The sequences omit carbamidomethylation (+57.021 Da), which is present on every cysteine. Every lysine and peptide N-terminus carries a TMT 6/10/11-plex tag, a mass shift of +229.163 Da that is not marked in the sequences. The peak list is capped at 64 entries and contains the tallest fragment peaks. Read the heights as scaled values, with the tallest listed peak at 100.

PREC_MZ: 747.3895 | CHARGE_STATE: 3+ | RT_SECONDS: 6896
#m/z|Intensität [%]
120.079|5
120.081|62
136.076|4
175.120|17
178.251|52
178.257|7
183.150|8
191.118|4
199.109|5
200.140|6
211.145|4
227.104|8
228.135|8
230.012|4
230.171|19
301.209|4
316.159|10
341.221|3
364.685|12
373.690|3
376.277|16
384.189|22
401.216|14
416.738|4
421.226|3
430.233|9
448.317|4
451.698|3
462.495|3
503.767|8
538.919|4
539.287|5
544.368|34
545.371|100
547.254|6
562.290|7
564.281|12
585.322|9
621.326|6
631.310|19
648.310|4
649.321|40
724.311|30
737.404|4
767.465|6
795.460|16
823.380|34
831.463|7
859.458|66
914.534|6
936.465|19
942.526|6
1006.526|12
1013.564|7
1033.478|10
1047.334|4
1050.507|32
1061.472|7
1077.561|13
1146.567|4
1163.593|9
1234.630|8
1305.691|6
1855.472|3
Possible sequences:
* AM[Oxidation]GGSPLFALNLVCYPER (99%)
Modified residues: oxidation on M2; Elemental formula: C97[13C]4H159N24[15N]O28S2; Calculated mass: 2239.1332 Da; Explained intensity: 64%; Backbone bonds with an ion: 13 of 17; Protein match: Selenide, water dikinase (selD, B8FWU2); Species: Desulfitobacterium hafniense; Measured neutral mass: 2239.147 Da; Cleavage: one end was not made by the enzyme; Order not fixed by the main ion series: M2-G4, P6-L7, P16-E17
Peak annotations:
175.120 → y1 +R
401.216 → y3 +PE
564.281 → y4 +Y
724.311 → y5 +C
823.380 → y6 +V
936.465 → y7 +L
1050.507 → y8 +N
1163.593 → y9 +L
1234.630 → y10 +A
301.209 → b1 +A
562.290 → b4 +M[Oxidation]GG
649.321 → b5 +S
859.458 → b7 +PL
1006.526 → b8 +F
1077.561 → b9 +A
384.189 → y3-NH3
547.254 → y4-NH3
1033.478 → y8-NH3
1146.567 → y9-NH3
430.233 → b2-H2O
585.322 → b5-CH4SO
631.310 → b5-H2O
795.460 → b7-CH4SO
942.526 → b8-CH4SO
1013.564 → b9-CH4SO
621.326 → a5
831.463 → a7
183.150 → PL-CO internal
199.109 → PE-CO internal
200.140 → LN-CO internal
211.145 → PL internal
227.104 → PE internal
228.135 → LN internal
341.221 → LNL internal
120.081 → immonium F
136.076 → immonium Y
230.171 → tag ion

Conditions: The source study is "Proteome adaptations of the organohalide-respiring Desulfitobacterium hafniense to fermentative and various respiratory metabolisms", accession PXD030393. Biological source: Desulfitobacterium hafniense DCB-2. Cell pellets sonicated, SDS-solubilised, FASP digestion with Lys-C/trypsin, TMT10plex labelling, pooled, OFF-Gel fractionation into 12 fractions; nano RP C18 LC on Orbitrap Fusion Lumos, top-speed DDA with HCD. Enzyme used for proteolysis: trypsin. MS instrument: Orbitrap Fusion Lumos | fragmentation: HCD.